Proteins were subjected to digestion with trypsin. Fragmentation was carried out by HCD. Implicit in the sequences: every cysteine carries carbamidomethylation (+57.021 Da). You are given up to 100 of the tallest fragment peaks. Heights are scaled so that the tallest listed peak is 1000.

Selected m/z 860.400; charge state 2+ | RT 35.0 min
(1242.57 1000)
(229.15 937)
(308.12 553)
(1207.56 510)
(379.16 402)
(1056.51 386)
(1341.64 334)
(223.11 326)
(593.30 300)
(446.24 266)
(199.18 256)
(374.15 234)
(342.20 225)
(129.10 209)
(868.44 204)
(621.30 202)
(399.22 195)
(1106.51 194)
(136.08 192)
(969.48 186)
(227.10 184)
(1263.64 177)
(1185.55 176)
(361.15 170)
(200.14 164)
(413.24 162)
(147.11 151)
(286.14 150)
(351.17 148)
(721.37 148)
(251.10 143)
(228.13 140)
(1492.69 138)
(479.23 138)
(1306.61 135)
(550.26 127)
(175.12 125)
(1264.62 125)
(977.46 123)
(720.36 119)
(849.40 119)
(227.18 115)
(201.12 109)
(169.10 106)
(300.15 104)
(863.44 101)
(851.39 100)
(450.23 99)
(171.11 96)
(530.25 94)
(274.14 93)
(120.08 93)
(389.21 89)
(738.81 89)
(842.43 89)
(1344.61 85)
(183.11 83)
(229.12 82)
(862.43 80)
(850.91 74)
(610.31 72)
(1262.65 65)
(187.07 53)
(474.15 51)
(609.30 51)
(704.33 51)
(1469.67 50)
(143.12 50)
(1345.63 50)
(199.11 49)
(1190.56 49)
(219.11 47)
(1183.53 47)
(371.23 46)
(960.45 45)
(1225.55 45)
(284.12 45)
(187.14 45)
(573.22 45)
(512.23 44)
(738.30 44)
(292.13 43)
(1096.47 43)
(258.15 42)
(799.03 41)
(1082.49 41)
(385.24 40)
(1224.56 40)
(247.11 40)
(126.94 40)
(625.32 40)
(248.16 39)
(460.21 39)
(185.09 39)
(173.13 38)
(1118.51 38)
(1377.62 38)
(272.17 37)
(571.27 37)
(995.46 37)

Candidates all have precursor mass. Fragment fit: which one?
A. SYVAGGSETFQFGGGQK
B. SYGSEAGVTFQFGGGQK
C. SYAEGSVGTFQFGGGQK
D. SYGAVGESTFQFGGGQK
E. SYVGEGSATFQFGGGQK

The answer is D. b and y ions that find a matching peak: 10 for A, 9 for B, 8 for C, 14 for D and 8 for E.

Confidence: confident, 99%
Interpreted peaks: {"y(12)": 1242.57, "b(3)": 308.12, "b(4)": 379.16, "y(10)": 1056.51, "y(13)": 1341.64, "a(2)": 223.11, "y(6)": 593.30, "y(5)": 446.24, "y(1)-H2O": 129.10, "y(8)": 868.44, "immonium Y": 136.08, "y(9)": 969.48, "y(11)": 1185.55, "b(4)-H2O": 361.15, "y(1)": 147.11, "internal-VGE": 286.14, "a(4)": 351.17, "y(7)": 721.37, "b(2)": 251.10, "internal-GAV": 228.13, "precursor-H2O++": 851.39, "immonium F": 120.08, "y(4)": 389.21, "y(7)-NH3": 704.33, "y(12)-NH3": 1225.55, "internal-YGA": 292.13, "y(2)-NH3": 258.15, "y(12)-H2O": 1224.56, "b(5)-H2O": 460.21}